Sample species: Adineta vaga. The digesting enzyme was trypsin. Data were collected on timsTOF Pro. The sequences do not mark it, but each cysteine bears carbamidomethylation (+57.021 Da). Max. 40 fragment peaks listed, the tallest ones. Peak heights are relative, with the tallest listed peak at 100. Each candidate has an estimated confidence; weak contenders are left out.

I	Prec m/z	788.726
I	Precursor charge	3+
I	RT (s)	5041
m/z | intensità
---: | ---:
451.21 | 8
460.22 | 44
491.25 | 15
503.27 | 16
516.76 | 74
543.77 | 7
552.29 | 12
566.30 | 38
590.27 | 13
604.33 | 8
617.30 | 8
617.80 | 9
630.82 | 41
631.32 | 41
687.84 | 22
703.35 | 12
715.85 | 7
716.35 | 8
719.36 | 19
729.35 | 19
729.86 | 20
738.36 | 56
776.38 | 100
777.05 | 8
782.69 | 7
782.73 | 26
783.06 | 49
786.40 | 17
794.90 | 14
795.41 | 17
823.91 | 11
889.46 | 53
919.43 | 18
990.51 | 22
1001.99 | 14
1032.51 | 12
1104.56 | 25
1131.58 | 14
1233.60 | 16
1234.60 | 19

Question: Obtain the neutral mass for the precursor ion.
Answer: From (m/z − 1.00728) × 3 we get 2363.156 Da.

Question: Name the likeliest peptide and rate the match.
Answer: HLSDHLSELVENTLGDLEQSK, 99%

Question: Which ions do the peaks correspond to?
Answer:
491.25	y4
604.33	y5
719.36	y6
776.38	y7
889.46	y8
990.51	y9
1104.56	y10
1233.60	y11
617.30	y11(2+)
590.27	b5
703.35	b6
919.43	b8
460.22	b8(2+)
1032.51	b9
516.76	b9(2+)
1131.58	b10
566.30	b10(2+)
630.82	b11(2+)
687.84	b12(2+)
738.36	b13(2+)
794.90	b14(2+)
1001.99	b18(2+)
543.77	y10-18(2+)
451.21	b8-18(2+)
729.35	b13-18(2+)
786.40	b14-17(2+)
782.73	prec-18(3+)
783.06	prec-17(3+)
617.80	y11(2+)+i
631.32	b11(2+)+i
729.86	b13-18(2+)+i
795.41	b14(2+)+i
1234.60	y11+i

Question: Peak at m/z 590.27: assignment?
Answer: You are looking at b5 at m/z 590.27, which corresponds to the first 5 residues (HLSDH), charge 1+.

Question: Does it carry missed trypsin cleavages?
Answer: Zero missed sites.

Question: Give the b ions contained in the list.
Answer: b5, b6, b8, b9, b10, b11, b12, b13, b14 and b18.

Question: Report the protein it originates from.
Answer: U5 small nuclear ribonucleoprotein 200 kDa helicase (IZO911_LOCUS19312, A0A818RFC9, Adineta steineri), residues 1784 to 1804; it is shared, with other genes numbering 5.